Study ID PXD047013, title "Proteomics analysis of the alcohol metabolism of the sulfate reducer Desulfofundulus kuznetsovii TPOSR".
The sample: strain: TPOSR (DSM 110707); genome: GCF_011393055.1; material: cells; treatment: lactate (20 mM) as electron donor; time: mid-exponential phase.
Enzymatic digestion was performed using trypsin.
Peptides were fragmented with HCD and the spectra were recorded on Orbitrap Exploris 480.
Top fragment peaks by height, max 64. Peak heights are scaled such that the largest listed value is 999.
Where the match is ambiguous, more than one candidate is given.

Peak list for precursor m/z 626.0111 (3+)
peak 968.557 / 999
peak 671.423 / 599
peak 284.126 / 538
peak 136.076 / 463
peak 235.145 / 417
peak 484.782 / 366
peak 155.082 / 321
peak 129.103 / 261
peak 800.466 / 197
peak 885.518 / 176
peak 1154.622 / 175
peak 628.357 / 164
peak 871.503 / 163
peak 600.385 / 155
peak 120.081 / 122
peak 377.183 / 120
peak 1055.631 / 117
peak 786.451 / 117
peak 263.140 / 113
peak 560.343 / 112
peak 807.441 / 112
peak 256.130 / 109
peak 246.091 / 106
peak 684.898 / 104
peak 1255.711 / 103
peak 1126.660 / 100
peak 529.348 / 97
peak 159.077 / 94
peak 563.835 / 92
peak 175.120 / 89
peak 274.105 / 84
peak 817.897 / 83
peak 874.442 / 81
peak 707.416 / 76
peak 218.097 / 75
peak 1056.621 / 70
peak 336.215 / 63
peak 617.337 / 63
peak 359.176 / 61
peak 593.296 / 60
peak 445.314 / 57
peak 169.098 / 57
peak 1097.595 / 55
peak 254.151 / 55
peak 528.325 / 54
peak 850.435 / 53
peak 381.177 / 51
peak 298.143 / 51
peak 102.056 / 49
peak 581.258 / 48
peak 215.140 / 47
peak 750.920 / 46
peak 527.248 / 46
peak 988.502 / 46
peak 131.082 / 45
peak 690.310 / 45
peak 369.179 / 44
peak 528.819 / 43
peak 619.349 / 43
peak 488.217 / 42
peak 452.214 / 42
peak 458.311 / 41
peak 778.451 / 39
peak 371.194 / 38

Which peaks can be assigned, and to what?
102.06 = imm(E) | 136.08 = imm(Y) | 175.12 = y1 | 235.15 = a2 | 263.14 = b2 | 284.13 = internal-DPA | 336.22 = y6^2 | 359.18 = b3-H2O | 371.19 = internal-IEAG | 377.18 = b3 | 488.22 = internal-NMIE | 563.84 = y11^2 | 619.35 = y12-H2O^2 | 628.36 = y12^2 | 671.42 = y6 | 684.90 = y13^2 | 786.45 = y7 | 807.44 = y15^2 | 885.52 = y8 | 1055.63 = y10 | 1126.66 = y11 | 1255.71 = y12

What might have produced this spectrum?
1) YVNMIEAGIVDPAKVTR | high, 99%